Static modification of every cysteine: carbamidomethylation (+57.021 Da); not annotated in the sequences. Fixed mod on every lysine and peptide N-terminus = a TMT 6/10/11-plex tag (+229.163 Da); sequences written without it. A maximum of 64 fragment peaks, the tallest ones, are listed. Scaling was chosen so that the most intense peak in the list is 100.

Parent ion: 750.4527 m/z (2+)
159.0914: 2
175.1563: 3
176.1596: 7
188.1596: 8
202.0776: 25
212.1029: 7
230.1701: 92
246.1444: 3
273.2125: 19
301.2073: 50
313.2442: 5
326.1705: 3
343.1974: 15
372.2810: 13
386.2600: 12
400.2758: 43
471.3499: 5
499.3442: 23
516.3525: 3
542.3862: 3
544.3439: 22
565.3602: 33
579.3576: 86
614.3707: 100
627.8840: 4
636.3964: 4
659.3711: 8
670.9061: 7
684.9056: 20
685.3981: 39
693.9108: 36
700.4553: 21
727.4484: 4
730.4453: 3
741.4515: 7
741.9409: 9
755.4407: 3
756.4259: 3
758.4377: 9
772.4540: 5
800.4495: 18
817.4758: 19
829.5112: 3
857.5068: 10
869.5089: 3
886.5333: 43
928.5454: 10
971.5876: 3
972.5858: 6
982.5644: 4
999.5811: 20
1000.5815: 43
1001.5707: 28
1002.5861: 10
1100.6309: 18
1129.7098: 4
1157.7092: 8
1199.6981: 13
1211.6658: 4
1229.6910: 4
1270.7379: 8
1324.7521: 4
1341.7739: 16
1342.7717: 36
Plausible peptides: {"AVVDWKPNL": "99%"}
Modified residues: only the fixed ones; Chemical formula: C65[13C]8H116N14[15N]2O17; Precursor mass error: -0.3 ppm; Bond coverage: 8 of 8; From protein: Uroporphyrinogen decarboxylase (hemE, A0AAD0Z1J4); Protein positions: 335-343; Order taken from the database: none
Ions assigned: 159.0914 (imm(W)); 212.1029 (int. PN); 230.1701 (tag ion); 246.1444 (y2); 273.2125 (a1); 301.2073 (b1); 326.1705 (y3-NH3); 343.1974 (y3); 372.2810 (a2); 400.2758 (b2); 471.3499 (a3); 499.3442 (b3); 516.3525 (int. WK-CO); 544.3439 (int. WK); 579.3576 (b6^2+); 614.3707 (b4); 627.8840 (b7^2+); 659.3711 (int. DWK); 684.9056 (b8^2+); 700.4553 (y4); 741.4515 (prec-H2O^2+); 741.9409 (prec-NH3^2+); 755.4407 (int. WKPN); 756.4259 (int. DWKP); 758.4377 (int. VDWK); 772.4540 (a5); 800.4495 (b5); 869.5089 (y5-NH3); 886.5333 (y5); 1001.5707 (y6); 1100.6309 (y7); 1129.7098 (a6); 1157.7092 (b6); 1199.6981 (y8)

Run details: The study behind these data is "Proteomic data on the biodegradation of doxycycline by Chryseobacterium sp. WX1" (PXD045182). Sample species: Chryseobacterium sp. P567. Sample details: strain: WX1; material: cells; time: 24 h; medium: doxycycline degradation medium. Digestion protease: trypsin. Instrument: Orbitrap Exploris 480 (fragmentation by HCD).